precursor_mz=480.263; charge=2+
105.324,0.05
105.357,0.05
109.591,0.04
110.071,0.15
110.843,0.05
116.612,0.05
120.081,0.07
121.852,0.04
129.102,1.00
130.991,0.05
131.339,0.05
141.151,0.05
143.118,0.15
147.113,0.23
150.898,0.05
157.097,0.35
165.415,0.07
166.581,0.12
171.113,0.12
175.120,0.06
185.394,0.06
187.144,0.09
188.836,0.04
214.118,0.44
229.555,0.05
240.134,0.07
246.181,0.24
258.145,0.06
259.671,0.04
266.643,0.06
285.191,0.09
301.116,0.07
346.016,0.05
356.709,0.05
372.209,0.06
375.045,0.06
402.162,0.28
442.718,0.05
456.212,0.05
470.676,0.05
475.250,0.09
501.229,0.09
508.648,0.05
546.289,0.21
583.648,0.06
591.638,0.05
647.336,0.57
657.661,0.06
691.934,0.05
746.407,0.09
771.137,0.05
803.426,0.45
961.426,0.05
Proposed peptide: [Carbamyl]-LGVTANDVK
Probability correct: 0.99
Explained intensity: 64%; Organism: Homo sapiens; Order not fixed by the main ion series: N6-D7
Peak annotations: a1 = 129.102; y1 = 147.113; b1 = 157.097; b2 = 214.118; int(GVT-H2O) = 240.134; y2 = 246.181; int(GVT) = 258.145; a3 = 285.191; int(AND) = 301.116; int(TAND) = 402.162; y4 = 475.250; y5 = 546.289; y6 = 647.336; y7 = 746.407; y8 = 803.426

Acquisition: Organism of origin: Homo sapiens. Experimental condition: clinical group: histologically normal; time: adult; material: esophagus; extract: basic reversed-phase peptide fractionation; method: basic reversed-phase fractionation, LTQ Orbitrap Velos; fraction: 18. The proteins underwent trypsin digestion. Peptide fragmentation: HCD.